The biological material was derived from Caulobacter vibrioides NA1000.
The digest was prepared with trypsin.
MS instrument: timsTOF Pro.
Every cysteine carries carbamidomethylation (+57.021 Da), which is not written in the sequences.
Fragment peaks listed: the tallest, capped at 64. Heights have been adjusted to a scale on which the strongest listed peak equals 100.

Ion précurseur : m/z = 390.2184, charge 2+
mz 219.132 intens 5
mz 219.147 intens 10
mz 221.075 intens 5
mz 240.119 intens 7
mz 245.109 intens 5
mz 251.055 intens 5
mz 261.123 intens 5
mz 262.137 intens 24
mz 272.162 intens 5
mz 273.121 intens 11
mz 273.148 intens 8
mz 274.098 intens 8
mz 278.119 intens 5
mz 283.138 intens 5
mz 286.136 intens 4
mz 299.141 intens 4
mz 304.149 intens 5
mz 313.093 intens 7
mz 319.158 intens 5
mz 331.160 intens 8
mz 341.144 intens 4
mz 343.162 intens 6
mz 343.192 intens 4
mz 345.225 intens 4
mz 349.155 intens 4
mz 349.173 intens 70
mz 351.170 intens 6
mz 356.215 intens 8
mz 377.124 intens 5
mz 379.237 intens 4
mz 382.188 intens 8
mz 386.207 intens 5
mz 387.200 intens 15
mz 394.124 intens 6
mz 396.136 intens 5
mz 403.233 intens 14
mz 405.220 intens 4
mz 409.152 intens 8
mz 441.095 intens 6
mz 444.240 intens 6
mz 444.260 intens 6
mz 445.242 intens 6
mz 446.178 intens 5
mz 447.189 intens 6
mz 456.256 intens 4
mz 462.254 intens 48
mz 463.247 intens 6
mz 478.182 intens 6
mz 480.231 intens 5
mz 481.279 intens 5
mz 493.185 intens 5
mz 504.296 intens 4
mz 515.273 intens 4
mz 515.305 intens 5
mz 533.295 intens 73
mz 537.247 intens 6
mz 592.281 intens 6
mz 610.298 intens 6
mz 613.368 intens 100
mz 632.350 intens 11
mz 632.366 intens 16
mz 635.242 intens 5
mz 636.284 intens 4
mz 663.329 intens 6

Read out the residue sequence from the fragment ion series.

Precursor: m/z 390.2184; charge: 2+; neutral mass: 778.422 Da.

From a start of water plus a proton (19.018), the y ions read from the C-terminal end:
y2 262.137: +243.119 = a mass that would fit D + K, or G + W, or R + S
y3 349.173: +87.036 = S
y4 462.254: +113.081 = L/I
y5 533.295: +71.041 = A
y6 632.366: +99.071 = V
Delta (MH+ - last y): 147.06 = F

From these steps alone: FVALS(243.119 Da). Leu and Ile weigh the same, so both are written L.

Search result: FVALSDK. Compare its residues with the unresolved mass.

DK weighs 243.122, for the gap of 243.119.
Its calculated mass is 778.423 Da, and the precursor gives 778.422.

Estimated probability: 99%
Peak assignments: 219.15 a2, 245.11 y2-NH3, 262.14 y2, 272.16 ALS internal, 331.16 y3-H2O, 349.17 y3, 444.24 y4-H2O, 462.25 y4, 515.27 y5-H2O, 533.30 y5, 632.37 y6